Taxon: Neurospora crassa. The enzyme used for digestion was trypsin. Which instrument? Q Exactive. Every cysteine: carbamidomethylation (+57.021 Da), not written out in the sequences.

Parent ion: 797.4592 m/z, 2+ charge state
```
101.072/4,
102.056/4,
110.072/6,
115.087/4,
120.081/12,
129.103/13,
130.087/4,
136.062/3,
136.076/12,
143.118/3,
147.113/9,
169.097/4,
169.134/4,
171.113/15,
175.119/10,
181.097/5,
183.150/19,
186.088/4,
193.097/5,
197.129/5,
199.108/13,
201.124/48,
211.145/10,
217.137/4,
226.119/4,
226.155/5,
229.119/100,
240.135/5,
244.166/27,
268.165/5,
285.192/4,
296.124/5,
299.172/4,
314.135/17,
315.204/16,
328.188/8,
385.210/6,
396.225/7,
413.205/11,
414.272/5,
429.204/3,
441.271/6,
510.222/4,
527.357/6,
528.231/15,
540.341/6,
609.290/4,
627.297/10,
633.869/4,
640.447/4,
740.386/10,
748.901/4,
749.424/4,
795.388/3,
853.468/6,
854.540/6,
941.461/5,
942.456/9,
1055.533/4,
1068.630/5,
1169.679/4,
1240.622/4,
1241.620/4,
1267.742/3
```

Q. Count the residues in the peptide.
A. A total of 15 residues.

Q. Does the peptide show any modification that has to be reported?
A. No, there is none to report.

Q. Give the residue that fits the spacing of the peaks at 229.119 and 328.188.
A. Delta = 99.069; match: valine (V) (residue mass 99.068).

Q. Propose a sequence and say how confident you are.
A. VEVPTDVDVILVAPK (99%)

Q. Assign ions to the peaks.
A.
mz,ion
102.056,immonium E
129.103,y1-H2O
130.087,y1-NH3
143.118,internal-VA-CO
147.113,y1
169.097,internal-AP
169.134,internal-VP-CO
171.113,internal-VA
181.097,internal-PT-H2O
197.129,internal-VP
199.108,internal-PT
201.124,a2
226.155,y2-H2O
229.119,b2
244.166,y2
268.165,internal-VAP
296.124,internal-PTD-H2O
314.135,internal-PTD
315.204,y3
328.188,b3
413.205,internal-VPTD
414.272,y4
441.271,internal-DVIL
527.357,y5
528.231,internal-PTDVD
627.297,internal-PTDVDV
633.869,y12++
640.447,y6
740.386,b7
854.540,y8
1068.630,y10
1169.679,y11

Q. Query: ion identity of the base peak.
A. m/z 229.119 is identified as b2, representing the first 2 residues (VE), charge 1+.

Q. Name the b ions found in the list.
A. b2, b3 and b7.

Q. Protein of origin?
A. Ketol-acid reductoisomerase, mitochondrial (ilv-2, P38674), residues 189 to 203.